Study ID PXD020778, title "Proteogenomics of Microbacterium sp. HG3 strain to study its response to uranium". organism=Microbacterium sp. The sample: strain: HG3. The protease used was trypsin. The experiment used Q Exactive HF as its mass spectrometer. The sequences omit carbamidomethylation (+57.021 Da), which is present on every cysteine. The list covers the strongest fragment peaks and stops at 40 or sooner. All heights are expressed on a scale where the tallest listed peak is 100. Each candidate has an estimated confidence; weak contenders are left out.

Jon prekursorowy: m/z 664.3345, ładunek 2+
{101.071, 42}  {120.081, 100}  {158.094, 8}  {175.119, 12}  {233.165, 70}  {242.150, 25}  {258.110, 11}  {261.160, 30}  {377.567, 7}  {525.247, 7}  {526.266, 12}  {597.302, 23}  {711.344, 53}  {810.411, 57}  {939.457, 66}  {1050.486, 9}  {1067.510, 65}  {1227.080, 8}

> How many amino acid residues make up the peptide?
It contains 11 residues.

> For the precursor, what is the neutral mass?
1326.654 Da, which is the difference m/z − 1.00728 multiplied by 2.

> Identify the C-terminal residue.
Arginine (R)

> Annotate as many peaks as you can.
{"y1": 175.119, "y4": 526.266, "y5": 597.302, "y6": 711.344, "y7": 810.411, "y8": 939.457, "y9": 1067.510, "b2": 261.160, "y1-NH3": 158.094, "y9-NH3": 1050.486, "a2": 233.165, "int. LQ": 242.150, "int. QE": 258.110, "Imm-Q": 101.071, "Imm-F": 120.081}

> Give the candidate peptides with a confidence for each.
FLQEVNATSYR
Match probability: 99%

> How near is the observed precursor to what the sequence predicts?
m/z (calc) = 664.3357; error = -1.8 ppm.